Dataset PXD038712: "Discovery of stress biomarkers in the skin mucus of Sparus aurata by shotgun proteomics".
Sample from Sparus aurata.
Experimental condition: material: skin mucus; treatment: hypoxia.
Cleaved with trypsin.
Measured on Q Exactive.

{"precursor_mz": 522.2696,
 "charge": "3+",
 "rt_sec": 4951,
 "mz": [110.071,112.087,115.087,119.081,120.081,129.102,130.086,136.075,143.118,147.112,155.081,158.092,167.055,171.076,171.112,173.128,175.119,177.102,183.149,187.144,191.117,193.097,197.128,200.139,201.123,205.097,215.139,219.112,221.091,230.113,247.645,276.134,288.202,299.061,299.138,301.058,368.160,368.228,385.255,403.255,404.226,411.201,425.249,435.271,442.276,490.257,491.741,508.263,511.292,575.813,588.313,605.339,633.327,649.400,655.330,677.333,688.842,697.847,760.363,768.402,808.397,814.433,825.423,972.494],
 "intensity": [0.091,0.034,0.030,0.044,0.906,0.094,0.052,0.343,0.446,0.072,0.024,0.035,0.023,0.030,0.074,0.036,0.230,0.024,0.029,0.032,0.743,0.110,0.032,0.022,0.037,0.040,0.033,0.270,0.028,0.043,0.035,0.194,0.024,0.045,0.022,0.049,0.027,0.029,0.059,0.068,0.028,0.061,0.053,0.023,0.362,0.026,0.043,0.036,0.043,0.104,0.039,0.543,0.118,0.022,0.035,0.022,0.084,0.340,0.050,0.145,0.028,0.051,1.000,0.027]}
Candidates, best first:
#1 GIEDETDRTLFIR - near certain, 99%
Modified residues: none
Formula: C67H109N19O24
Theoretical neutral mass: 1563.7893 Da
Mass error: -1.5 ppm
Bonds covered: 9 of 12
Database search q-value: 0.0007
From protein: RNA binding motif protein 7 (rbm7, A0A671V2D2)
Taxon: Sparus aurata
Precursor neutral mass: 1563.787 Da
Cleavage: one end was not made by the enzyme
Peak assignments:
175.119	y1
288.202	y2
435.271	y3
649.400	y5
403.255	y6^2
511.292	y8^2
575.813	y9^2
633.327	y10^2
697.847	y11^2
171.112	b2
158.092	y1-17
688.842	y11-18^2
143.118	a2
112.087	immonium R-17
120.081	immonium F